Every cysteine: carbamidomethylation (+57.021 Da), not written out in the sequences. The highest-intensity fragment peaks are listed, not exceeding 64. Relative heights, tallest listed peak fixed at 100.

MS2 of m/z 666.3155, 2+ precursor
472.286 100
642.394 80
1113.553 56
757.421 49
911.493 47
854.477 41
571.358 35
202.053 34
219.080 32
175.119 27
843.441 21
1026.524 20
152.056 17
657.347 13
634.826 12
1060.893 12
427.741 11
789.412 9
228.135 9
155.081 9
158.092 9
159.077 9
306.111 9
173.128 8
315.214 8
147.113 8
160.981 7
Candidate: AM(ox)SDGPN(deam)AVPLSR
Probability correct: 0.99
Other possibilities: -
PTMs: oxidation on M2 and deamidation on N7 | Elemental formula: C54H90N16O21S | Monoisotopic mass: 1330.6187 Da | Error: -1.7 ppm | Cleavages seen: 9 of 12 | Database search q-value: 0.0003 | From protein: 2-dehydro-3-deoxyphosphooctonate aldolase (kdsA, Q1LPI7) | Organism: Cupriavidus metallidurans | Observed mass: 1330.616 Da
Marked peaks:
175.12 → y1
472.29 → y4
571.36 → y5
642.39 → y6
757.42 → y7
854.48 → y8
427.74 → y8²⁺
911.49 → y9
1026.52 → y10
1113.55 → y11
219.08 → b2
306.11 → b3
158.09 → y1-NH3
155.08 → b2-CH4SO

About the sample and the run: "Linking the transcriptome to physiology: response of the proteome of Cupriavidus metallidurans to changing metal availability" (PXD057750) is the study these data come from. Taxonomy: Cupriavidus metallidurans CH34. The sample: medium: Tris-buffered mineral salt medium with sodium gluconate. Digestion enzyme: trypsin. These are HCD spectra acquired on Orbitrap Exploris 480.